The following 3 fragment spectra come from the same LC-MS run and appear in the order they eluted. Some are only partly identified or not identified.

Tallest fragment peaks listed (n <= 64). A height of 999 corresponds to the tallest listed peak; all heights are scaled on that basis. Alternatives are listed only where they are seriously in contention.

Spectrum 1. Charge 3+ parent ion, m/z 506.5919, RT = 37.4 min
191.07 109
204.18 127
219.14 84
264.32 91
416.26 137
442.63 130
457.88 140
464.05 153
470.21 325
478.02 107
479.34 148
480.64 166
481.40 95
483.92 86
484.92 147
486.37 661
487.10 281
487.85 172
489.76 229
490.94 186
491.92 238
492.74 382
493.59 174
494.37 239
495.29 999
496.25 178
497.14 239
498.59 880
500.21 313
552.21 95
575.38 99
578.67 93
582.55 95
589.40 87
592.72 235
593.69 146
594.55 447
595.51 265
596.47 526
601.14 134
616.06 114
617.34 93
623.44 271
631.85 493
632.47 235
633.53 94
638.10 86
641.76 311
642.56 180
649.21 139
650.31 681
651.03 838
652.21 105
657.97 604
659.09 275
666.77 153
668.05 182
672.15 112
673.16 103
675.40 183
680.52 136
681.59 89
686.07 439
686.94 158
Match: FADNGEKPKPTEGK
Assignment confidence: 90%
Backbone bonds with an ion: 4 of 13; Order not fixed by the main ion series: D3-K9, P10-E12, G13-K14
Fragment matches: y12(2+) = 650.31; b12(2+) = 657.97; y13(2+) = 686.07; b9(2+) = 494.37; y2 = 204.18; b2 = 219.14

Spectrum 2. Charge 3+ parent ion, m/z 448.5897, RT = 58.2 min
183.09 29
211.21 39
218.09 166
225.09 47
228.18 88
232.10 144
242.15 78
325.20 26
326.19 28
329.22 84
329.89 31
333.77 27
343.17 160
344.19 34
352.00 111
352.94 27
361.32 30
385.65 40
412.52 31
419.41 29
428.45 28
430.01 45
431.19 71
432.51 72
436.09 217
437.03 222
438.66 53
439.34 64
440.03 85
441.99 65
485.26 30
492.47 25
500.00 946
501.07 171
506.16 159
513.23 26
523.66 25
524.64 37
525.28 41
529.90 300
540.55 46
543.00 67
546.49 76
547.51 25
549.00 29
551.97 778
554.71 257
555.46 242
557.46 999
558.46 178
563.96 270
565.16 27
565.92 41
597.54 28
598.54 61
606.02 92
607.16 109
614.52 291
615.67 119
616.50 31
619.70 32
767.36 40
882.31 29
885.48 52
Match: IQTAIDAGKLDAK
Assignment confidence: 70%
Fragment matches: y11(2+) = 551.97; b11(2+) = 563.96; b11-H2O(2+) = 554.71; y2 = 218.09; b3 = 343.17; b10(2+) = 506.16; y7(2+) = 352.00; b2 = 242.15; b2-NH3 = 225.09; b3-NH3 = 326.19; b3-H2O = 325.20

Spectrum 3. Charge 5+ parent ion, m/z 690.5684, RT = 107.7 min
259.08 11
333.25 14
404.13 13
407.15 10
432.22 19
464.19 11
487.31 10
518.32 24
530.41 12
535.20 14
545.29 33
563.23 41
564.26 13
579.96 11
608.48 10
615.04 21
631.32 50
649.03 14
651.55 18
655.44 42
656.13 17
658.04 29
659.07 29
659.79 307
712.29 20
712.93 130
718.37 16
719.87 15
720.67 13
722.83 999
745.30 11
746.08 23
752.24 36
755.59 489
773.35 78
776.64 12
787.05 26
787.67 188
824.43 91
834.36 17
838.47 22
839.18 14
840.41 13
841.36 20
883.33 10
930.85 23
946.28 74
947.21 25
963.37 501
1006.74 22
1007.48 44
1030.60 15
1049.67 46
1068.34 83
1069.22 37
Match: VGFGAMPGDVFHIPFPVELHGVTADQSLAALKK
Assignment confidence: 90%
Backbone bonds with an ion: 2 of 32; Order not fixed by the main ion series: V1-M6, P7-F15, P16-K33
Fragment matches: b6 = 563.23; b6-H2O = 545.29; b15(2+) = 787.05; b6 iso1 = 564.26

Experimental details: The peptides come from proteins digested with trypsin. MS/MS on LTQ Orbitrap, fragmentation by CID. Low-resolution MS/MS; allow 0.5 m/z on fragment masses.